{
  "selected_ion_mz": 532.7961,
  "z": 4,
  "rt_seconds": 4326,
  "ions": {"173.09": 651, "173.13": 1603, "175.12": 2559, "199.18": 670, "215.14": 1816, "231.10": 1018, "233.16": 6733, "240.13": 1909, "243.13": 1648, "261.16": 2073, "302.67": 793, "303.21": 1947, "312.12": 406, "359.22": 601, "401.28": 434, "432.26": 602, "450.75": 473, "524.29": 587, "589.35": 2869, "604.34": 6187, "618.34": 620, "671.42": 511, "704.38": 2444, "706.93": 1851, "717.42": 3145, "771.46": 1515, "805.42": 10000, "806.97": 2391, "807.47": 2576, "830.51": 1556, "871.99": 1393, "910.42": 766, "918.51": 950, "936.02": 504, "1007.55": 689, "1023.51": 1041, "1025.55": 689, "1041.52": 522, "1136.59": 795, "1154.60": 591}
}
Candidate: GSLEEAEAERLLLIATEKR 0.99
Intensity explained: 41% | Bonds covered: 11 of 18 | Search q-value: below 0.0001 | Source protein: Anillin (Anln, Q8K298) | Position in protein: 747-765 | Species: Mus musculus | Order taken from the database: G1-L3, E9-L12, A15-T16
Peak assignments: 175.12 y1, 240.13 b3-H2O, 302.67 y5^2, 303.21 y2, 359.22 y6^2, 432.26 y3, 604.34 y5, 671.42 y11^2, 706.93 y12^2, 717.42 y6, 771.46 y13^2, 806.97 y14^2, 807.47 y14^2+i, 830.51 y7, 936.02 y16^2

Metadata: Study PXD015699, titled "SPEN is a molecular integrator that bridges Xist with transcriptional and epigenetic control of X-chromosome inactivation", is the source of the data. The sample derives from Mus musculus. Conditions of this sample: material: nuclear extract; extract: GFP-trap immunoprecipitate. The proteins had been digested by trypsin. MS2 spectra: HCD, acquired on Q Exactive HF-X.